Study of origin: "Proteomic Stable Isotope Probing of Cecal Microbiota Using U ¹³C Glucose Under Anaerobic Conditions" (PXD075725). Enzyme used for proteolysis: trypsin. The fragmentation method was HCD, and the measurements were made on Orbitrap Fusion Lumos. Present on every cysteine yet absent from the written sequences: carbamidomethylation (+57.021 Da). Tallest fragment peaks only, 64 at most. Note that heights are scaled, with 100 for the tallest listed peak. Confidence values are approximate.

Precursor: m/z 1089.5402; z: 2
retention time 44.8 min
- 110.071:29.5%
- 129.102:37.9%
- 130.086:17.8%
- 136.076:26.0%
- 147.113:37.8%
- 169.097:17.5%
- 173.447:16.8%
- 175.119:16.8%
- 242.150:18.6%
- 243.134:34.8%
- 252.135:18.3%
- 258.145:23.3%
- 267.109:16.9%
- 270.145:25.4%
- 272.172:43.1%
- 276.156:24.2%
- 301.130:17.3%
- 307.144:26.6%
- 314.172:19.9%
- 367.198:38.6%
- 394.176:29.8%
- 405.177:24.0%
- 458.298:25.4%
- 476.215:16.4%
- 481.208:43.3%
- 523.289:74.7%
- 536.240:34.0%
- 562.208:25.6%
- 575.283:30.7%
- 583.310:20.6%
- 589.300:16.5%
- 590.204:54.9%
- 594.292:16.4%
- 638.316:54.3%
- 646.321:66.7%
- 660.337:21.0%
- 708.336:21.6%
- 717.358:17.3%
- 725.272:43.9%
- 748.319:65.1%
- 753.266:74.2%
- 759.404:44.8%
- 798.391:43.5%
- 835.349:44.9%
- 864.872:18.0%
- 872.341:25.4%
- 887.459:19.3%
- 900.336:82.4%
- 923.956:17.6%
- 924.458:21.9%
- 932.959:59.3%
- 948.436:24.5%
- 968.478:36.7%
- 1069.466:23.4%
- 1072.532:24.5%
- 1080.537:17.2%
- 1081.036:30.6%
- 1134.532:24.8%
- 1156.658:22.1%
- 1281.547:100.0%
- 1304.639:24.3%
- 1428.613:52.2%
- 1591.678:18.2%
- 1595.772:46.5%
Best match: IEAPATPGHGISVLSPDMEEK
Estimated confidence: 99%
Molecular formula: C94H152N24O33S; Calculated mass: 2177.0674 Da; Precursor mass error: -0.7 ppm; Share of listed intensity explained: 39%; Cleavages seen: 11 of 20; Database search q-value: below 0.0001; Measured neutral mass: 2177.066 Da
Peaks accounted for: y1 147.113, y2 276.156, y4 536.240, y6 748.319, y7 835.349, y8 948.436, y10 1134.532, y12 1304.639, y15 1595.772, y15++ 798.391, y18++ 932.959, y19++ 968.478, b2 243.134, b3 314.172, b6 583.310, y1-H2O 129.102, y1-NH3 130.086, y2-H2O 258.145, y18-H2O++ 923.956, precursor-H2O++ 1080.537, precursor-NH3++ 1081.036, internal PAT-H2O 252.135, internal PAT 270.145, internal PATP 367.198, imm H 110.071, y18-H2O++ M+1 924.458